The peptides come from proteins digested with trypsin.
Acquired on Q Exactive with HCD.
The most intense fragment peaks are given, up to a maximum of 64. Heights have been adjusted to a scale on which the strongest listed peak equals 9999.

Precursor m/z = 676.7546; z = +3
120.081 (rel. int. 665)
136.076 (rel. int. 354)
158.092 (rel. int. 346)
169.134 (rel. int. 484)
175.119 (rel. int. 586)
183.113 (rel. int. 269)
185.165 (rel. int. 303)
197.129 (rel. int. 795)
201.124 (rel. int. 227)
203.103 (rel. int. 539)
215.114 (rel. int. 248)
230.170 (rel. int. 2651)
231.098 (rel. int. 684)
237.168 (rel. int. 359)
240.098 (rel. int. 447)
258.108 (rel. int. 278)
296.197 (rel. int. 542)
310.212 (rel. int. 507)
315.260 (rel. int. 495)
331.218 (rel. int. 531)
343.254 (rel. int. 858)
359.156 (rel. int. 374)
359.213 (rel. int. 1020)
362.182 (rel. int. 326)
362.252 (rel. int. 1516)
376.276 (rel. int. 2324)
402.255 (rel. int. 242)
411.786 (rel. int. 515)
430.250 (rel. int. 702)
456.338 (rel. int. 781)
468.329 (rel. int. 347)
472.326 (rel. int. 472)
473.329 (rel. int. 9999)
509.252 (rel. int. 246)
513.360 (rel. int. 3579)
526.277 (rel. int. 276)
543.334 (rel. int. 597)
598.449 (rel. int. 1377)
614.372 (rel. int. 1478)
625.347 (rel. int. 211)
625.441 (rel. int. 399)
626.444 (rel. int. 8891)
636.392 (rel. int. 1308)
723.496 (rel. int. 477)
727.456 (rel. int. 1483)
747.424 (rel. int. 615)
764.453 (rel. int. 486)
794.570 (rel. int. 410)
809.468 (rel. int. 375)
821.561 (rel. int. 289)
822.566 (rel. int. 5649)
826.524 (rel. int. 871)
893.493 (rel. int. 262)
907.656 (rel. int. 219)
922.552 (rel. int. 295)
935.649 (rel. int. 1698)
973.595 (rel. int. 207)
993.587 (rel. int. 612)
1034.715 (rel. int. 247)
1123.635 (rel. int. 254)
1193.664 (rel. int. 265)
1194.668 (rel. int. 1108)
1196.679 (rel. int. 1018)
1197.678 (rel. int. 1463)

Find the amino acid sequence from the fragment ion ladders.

Converting the precursor at m/z 676.7546 (3+) to neutral mass gives 2027.242 Da.

In the y series, reading runs from the C-terminus and begins at water plus a proton (19.018):
y1 376.276: +357.258 = K(+229.16)
y2 473.329: +97.053 = P
y3 636.392: +163.063 = Y
y4 764.453: +128.061 = Q
y5 893.493: +129.040 = E
Between the last y ion and the whole peptide (MH+): 1134.76 = a gap of unknown composition

b series read N-terminus first; origin at a proton (1.007):
b1 343.254: +342.247 = L/I with the terminal +229.16
b2 456.338: +113.084 = L/I
b3 513.360: +57.022 = G
b4 626.444: +113.084 = L/I
b5 723.496: +97.052 = P
b6 822.566: +99.070 = V
b7 935.649: +113.083 = L/I
b8 1034.715: +99.066 = V

Across the two ladders, b 1034.715 to the complement of y 893.493: 101.05 = T

We match the spectrum to [TMT6plex]-ILGIPVIVTEQYPK[TMT6plex], calculated mass 2027.244 Da. The mass differences alone cannot distinguish L from I.

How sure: 99%
Annotation:
376.276: y(1)
473.329: y(2)
237.168: y(2)^2
636.392: y(3)
764.453: y(4)
893.493: y(5)
343.254: b(1)
456.338: b(2)
513.360: b(3)
626.444: b(4)
723.496: b(5)
822.566: b(6)
935.649: b(7)
1034.715: b(8)
747.424: y(4)-NH3
315.260: a(1)
598.449: a(4)
794.570: a(6)
907.656: a(7)
169.134: int PV-CO
183.113: int VT-H2O
197.129: int PV
201.124: int VT
203.103: int TE-CO
231.098: int TE
240.098: int EQ-H2O
258.108: int EQ
310.212: int IPV
359.156: int TEQ
136.076: imm Y
230.170: intact tag
Likely co-fragmented peptide: [TMT6plex]-EALAIVFFGR (2+), giving y(1) 175.119, b(2) 430.250, y(4) 526.277, b(3) 543.334, b(4) 614.372, y(5) 625.347, b(5) 727.456, y(7) 809.468, b(6) 826.524, y(8) 922.552, b(7) 973.595, y(9) 993.587